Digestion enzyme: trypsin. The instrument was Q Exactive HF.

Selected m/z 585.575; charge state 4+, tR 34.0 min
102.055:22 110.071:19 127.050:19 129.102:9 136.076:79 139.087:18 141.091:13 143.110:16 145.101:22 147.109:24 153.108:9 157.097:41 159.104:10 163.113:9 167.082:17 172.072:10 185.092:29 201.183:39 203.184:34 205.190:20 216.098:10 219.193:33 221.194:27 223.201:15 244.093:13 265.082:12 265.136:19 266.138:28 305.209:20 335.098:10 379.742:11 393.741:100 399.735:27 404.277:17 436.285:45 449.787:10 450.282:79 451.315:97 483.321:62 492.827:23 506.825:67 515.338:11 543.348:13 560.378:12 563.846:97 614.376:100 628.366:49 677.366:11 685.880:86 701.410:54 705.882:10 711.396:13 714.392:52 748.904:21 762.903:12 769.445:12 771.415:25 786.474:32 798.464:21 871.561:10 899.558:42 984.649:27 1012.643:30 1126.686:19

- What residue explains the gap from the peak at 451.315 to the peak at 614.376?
  The two peaks differ by 163.061; this matches tyrosine (Y), residue mass 163.063.

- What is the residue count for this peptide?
  Its length is 15 residues.

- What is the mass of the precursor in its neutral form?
  Applying (m/z − 1.00728) × 4 yields 2338.271 Da.

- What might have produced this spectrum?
  [+304.2054]-VRPEIINEN[+0.9840]GNPSYK[+304.2054], very strong, 99%

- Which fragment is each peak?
  y1 at 451.315; y2 at 614.376; y3 at 701.410; y4 at 798.464; y4^2 at 399.735; b1 at 404.277; b2 at 560.378; b4 at 786.474; b4^2 at 393.741; b5 at 899.558; b5^2 at 450.282; b6 at 1012.643; b6^2 at 506.825; b7 at 1126.686; b7^2 at 563.846; b8^2 at 628.366; b9^2 at 685.880; b10^2 at 714.392; b11^2 at 771.415; b2-NH3 at 543.348; b4-NH3 at 769.445; b9-NH3^2 at 677.366; b10-NH3^2 at 705.882; b11-NH3^2 at 762.903; a5 at 871.561; a6 at 984.649; int. PS-CO at 157.097; int. PS-H2O at 167.082; int. GN at 172.072; int. PS at 185.092; int. NE-CO at 216.098; int. NE at 244.093; immonium E at 102.055; immonium Y at 136.076; intact tag at 305.209

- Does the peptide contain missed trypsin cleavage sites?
  No site was missed.

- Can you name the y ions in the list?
  y1, y2, y3 and y4.